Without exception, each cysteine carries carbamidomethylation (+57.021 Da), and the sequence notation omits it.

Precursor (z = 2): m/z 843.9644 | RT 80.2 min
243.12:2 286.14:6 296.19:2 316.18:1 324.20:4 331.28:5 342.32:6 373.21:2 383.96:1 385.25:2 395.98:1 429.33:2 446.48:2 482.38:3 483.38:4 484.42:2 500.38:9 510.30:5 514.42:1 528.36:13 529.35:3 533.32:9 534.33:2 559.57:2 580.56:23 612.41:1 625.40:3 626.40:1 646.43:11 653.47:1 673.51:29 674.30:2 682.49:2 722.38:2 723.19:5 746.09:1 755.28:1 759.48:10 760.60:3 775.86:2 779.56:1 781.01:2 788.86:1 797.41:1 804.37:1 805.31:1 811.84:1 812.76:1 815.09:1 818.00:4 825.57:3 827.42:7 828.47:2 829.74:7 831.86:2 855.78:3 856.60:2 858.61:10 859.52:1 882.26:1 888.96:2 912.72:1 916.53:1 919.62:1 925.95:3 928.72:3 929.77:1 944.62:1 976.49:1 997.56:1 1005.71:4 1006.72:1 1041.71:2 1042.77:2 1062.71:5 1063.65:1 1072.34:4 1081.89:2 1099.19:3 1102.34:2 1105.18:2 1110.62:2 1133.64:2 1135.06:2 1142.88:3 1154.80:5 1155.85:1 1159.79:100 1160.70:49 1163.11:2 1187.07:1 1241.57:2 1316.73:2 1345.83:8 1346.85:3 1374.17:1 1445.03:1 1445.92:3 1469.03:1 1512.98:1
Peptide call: EIVWPGFVLISN[+0.9840]GVR (confidence 98%)
Calculated mass: 1685.9141 Da | Share of listed intensity explained: 71% | Protein match: Large ribosomal subunit protein uL15/eL18 domain-containing protein (Tb05.6E7.1030, Q57U68) | Position in protein: 210-224 | Precursor neutral mass: 1685.914 Da
Fragment ions: 1159.79 y11; 1160.70 y11 iso1; 673.51 y12++; 580.56 y11++; 528.36 b4; 646.43 y6; 759.48 y7; 858.61 y8; 533.32 y5; 500.38 a4; 1345.83 y12; 342.32 b3; 331.28 y3; 723.19 y13++; 510.30 b4-H2O; 1062.71 y10; 1154.80 b10; 1005.71 y9; 324.20 b3-H2O; 928.72 b8; 529.35 b4 iso1; 1346.85 y12 iso1; 760.60 y7 iso1; 625.40 b5; 446.48 y4; 534.33 y5 iso1; 859.52 y8 iso1; 1006.72 y9 iso1; 1155.85 b10 iso1; 1063.65 y10 iso1; 929.77 b8 iso1

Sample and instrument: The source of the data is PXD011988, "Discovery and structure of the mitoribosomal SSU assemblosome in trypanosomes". This sample is of Trypanosoma brucei brucei TREU927 origin. Recorded for this sample: strain: TREU927; material: affinity-purified mitoribosomal small subunit assembly intermediate. The protein sample was treated with trypsin for digestion. The spectra were recorded on LTQ Orbitrap Elite. The fragment scans are low resolution (about ±0.5 m/z).